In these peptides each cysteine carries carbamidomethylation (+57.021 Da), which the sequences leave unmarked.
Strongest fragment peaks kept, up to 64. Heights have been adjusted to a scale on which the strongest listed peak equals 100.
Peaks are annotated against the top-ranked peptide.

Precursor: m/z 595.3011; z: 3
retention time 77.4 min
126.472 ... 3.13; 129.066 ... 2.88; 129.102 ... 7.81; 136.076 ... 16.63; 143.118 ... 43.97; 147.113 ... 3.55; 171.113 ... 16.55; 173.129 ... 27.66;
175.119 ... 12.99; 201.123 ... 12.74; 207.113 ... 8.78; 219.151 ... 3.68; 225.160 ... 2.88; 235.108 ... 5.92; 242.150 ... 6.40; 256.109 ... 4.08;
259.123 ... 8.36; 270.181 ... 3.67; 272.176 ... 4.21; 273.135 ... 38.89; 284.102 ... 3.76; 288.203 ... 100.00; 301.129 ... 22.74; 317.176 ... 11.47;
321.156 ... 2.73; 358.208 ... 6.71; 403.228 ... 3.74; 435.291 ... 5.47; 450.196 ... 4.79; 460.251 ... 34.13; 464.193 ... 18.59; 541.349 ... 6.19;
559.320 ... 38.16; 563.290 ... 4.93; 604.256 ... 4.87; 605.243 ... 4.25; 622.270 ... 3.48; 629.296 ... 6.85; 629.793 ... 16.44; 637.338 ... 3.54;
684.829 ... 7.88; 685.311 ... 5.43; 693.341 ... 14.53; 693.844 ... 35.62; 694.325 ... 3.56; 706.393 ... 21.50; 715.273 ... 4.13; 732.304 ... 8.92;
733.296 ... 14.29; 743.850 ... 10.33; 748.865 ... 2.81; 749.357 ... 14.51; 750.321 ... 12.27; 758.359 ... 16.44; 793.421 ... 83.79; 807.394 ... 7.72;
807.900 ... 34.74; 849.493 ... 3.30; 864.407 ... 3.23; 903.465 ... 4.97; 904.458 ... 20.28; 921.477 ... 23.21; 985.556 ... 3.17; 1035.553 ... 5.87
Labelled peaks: 175.119: y1 +R, 288.203: y2 +L, 403.228: y3 +D, 460.251: y4 +G, 559.320: y5 +V, 706.393: y6 +F, 793.421: y7 +S, 921.477: y8 +Q, 301.129: b2 +NW, 464.193: b3 +Y, 750.321: b6 +GTQ, 903.465: y8-H2O, 904.458: y8-NH3, 284.102: b2-NH3, 604.256: b5-H2O, 732.304: b6-H2O, 733.296: b6-NH3, 273.135: a2, 207.113: internal SF-CO, 235.108: internal SF, 242.150: internal QI, 450.196: internal YGTQ, 136.076: Imm-Y
Peptide matches:
- NWYGTQIQSFVGDLR (prob. 0.90)
Molecular formula: C81H118N22O24
Mass error: +7.0 ppm
Bond coverage: 11 of 14
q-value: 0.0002
Protein match: glutaminase (SMACR_04670, A0A8S8ZTD2)
Species: Sordaria macrospora
Neutral mass: 1782.881 Da

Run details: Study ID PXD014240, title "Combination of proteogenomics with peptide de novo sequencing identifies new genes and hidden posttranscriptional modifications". Sample: Sordaria macrospora. Experimental condition: strain: R19027 (wild type); genotype: wild type; genome: PRJNA391581; material: mycelium; time: 7 days; medium: BMM liquid medium; method: trypsin digestion, pH 8. Enzymatic digestion was performed using trypsin.